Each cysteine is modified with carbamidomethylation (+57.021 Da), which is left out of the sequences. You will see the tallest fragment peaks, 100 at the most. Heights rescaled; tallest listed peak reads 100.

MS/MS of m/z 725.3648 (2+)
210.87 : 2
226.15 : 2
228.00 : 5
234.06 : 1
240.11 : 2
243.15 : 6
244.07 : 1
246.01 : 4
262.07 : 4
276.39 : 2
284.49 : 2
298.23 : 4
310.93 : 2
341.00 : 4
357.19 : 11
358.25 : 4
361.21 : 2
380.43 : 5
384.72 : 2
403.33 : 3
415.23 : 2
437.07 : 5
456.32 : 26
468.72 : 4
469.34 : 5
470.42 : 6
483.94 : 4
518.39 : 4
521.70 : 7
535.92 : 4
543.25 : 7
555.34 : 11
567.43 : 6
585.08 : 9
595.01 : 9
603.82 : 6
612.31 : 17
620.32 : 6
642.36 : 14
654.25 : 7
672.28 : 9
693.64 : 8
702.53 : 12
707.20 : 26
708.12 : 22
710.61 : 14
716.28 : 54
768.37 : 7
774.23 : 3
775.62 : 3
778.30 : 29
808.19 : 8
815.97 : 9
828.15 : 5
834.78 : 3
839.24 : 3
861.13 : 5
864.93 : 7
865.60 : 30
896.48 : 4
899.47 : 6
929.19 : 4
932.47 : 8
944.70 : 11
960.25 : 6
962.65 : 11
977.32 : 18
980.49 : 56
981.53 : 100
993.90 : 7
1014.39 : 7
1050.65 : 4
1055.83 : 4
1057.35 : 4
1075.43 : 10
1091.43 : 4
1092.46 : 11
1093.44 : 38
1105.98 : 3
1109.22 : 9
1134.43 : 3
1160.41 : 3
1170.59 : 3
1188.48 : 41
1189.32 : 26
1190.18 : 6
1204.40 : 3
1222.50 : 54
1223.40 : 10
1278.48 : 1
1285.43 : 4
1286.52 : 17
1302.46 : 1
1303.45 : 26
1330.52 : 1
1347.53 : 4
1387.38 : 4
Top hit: NIEIDSPYE(me)ISR
Est. probability: 90%
Intensity explained: 37%
Backbone bonds with an ion: 8 of 11
Species: Homo sapiens
Neutral mass: 1448.715 Da
Interpreted peaks: {"262.07": "y2", "778.30": "y6", "980.49": "y8", "1093.44": "y9", "1222.50": "y10", "228.00": "b2", "585.08": "b5", "672.28": "b6", "932.47": "b8", "1075.43": "b9", "1188.48": "b10", "654.25": "b6-H2O", "1057.35": "b9-H2O", "1170.59": "b10-H2O", "357.19": "b3 or y3-H2O", "716.28": "precursor-H2O^2", "1189.32": "b10 M+1", "1223.40": "y10 M+1"}

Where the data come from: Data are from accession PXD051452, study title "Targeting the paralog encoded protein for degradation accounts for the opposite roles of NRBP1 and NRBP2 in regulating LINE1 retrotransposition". The biological material was derived from Homo sapiens. Recorded for this sample: strain: MCF-7; material: cells; extract: immunoprecipitate, in-gel trypsin digest. The protein sample was treated with trypsin for digestion. Fragment masses are of low resolution, good to about 0.5 m/z.